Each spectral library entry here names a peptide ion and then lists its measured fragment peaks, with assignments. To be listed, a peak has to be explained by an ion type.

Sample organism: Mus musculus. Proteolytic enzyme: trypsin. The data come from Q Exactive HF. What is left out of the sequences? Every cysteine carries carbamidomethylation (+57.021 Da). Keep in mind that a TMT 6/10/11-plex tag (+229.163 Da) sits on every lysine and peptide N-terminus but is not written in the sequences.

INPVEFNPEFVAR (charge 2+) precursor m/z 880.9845
230.17,100 intact tag
315.26,23 a1
457.30,22 b2
343.25,20 b1
175.12,18 y1
1304.67,15 y11
120.08,14 imm(F)
782.46,12 b5
492.29,12 y4
227.10,11 PE internal
1418.71,9 y12
1043.57,9 b7
979.50,8 y8
374.17,8 PEF internal
718.39,8 y6
169.13,7 PV-CO internal
197.13,6 PV internal
429.30,6 a2
1108.54,6 y9
929.53,5 b6
653.42,5 b4
326.17,5 PVE internal
102.06,4 imm(E)
199.11,4 PE-CO internal
311.17,4 NPV internal
473.24,4 PVEF internal
554.35,4 b3
229.13,4 y2-NH3
815.40,4 y7-NH3
Assignment confidence: 0.99

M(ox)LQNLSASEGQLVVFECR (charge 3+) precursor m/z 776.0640
230.17,100 intact tag
732.39,81 b4
335.15,66 y2
710.33,59 y5
809.40,58 y6
668.39,56 b4-CH4SO
175.12,47 y1
611.26,46 y4
618.35,41 b3
490.29,40 b2
120.08,32 imm(F)
318.12,31 y2-NH3
377.21,31 b1
554.35,29 b3-CH4SO
922.48,28 y7
186.09,28 GQ internal
217.08,28 SE internal
1107.56,27 y9
781.48,27 b5-CH4SO
845.48,23 b5
101.07,23 imm(Q)
868.51,22 b6-CH4SO
158.09,19 y1-NH3
102.06,18 imm(E)
464.19,16 y3
932.51,16 b6
299.17,12 GQL internal
189.09,12 SE-CO internal
Assignment confidence: 0.99

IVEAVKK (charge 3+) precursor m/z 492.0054
230.17,100 intact tag
376.28,28 y1
343.25,24 b1
315.26,18 a1
571.37,16 b3
642.40,14 b4
566.38,13 y6++
442.32,8 b2
452.32,6 y4++
741.47,6 b5
516.85,5 y5++
733.54,4 y2
300.16,4 VEA internal
Assignment confidence: 0.99

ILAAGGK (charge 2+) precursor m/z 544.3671
230.17,100 intact tag
343.25,23 b1
315.26,20 a1
745.48,16 y6
490.32,13 y3
376.28,13 y1
598.41,6 b4
473.29,4 y3-NH3
712.45,4 b6
456.34,3 b2
561.36,2 y4
632.39,2 y5
527.38,1 b3
570.42,1 a4
Assignment confidence: 0.98

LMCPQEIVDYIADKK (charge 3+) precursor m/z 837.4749
230.17,100 intact tag
634.33,63 b3
343.25,45 b1
474.30,34 b2
367.27,32 y2++
988.48,28 b6
733.54,27 y2
919.60,25 y4
315.26,24 a1
226.12,24 PQ internal
355.16,22 PQE internal
606.33,19 a3
376.28,16 y1
598.38,15 y6++
136.08,12 imm(Y)
859.44,11 b5
1315.66,10 b9
1195.74,9 y6
848.56,9 y3
1310.78,8 y7
1101.57,8 b7
1032.69,7 y5
468.25,7 PQEI internal
460.30,6 y4++
960.49,6 a6
446.30,5 a2
1409.85,5 y8
Assignment confidence: 0.99